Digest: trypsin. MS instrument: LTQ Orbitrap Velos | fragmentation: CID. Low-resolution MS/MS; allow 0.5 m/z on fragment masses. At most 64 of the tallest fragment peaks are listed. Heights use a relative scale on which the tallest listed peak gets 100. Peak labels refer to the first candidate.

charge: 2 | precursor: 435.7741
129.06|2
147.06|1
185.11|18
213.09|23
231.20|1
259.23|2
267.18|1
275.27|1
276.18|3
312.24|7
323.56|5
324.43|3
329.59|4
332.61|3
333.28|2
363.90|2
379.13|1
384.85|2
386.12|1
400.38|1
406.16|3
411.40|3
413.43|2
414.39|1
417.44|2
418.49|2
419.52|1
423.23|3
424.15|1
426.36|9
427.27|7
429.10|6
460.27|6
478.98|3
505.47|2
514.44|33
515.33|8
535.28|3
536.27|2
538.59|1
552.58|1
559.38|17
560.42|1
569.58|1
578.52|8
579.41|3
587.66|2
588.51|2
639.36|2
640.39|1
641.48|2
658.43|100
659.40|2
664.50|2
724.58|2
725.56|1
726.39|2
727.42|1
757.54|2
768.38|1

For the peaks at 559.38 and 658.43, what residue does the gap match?
Here the gap is 99.05, a match for valine (V) with its residue mass of 99.07.

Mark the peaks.
mz,ion
460.27,y4
559.38,y5 +V
658.43,y6 +V
213.09,b2 +LV
312.24,b3 +V
411.40,b4 +V
129.06,y1-H2O
578.52,b6-H2O
185.11,a2
560.42,y5 iso1
659.40,y6 iso1

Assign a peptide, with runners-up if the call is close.
LVVVNAQK - 0.99

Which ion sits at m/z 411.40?
The ion b4 accounts for m/z 411.40: the first 4 residues (LVVV), charge 1+.

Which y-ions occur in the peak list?
y4, y5 and y6.

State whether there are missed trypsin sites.
There are none.